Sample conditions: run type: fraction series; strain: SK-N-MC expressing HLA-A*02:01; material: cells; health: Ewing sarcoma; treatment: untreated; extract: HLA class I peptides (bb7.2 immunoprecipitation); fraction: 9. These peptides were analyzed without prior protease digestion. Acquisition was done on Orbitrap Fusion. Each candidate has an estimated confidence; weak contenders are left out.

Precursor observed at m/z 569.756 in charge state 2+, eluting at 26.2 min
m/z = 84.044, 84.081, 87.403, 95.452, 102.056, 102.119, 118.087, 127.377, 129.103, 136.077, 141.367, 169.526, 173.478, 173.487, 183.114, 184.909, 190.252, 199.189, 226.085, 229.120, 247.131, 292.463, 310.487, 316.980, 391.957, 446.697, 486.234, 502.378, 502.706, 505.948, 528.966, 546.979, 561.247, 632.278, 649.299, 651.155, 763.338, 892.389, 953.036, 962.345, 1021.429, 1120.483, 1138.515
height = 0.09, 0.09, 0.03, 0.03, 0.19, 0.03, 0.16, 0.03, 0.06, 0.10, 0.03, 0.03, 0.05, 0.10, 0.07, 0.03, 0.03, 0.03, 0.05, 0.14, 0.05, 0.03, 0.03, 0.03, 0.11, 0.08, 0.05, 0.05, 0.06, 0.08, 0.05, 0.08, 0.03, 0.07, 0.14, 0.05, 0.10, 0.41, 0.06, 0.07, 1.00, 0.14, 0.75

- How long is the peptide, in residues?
  It has 9 residues.

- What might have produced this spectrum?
  KQDNYNEEV
Match confidence: firm

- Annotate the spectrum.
  118.087 y1 | 247.131 y2 | 486.234 b4 | 649.299 b5 | 763.338 b6 | 892.389 b7 | 446.697 b7^2 | 1021.429 b8 | 229.120 y2-H2O | 632.278 b5-NH3 | 502.706 b8-NH3^2 | 561.247 prec-NH3^2 | 1138.515 prec | 84.044 imm(E-H2O) | 84.081 imm(K-NH3) | 102.056 imm(E) | 136.077 imm(Y)

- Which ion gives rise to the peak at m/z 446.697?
  mz=446.697; ion=b7^2; description=the first 7 residues (KQDNYNE), charge 2+

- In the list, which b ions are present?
  b4, b5, b6, b7 and b8.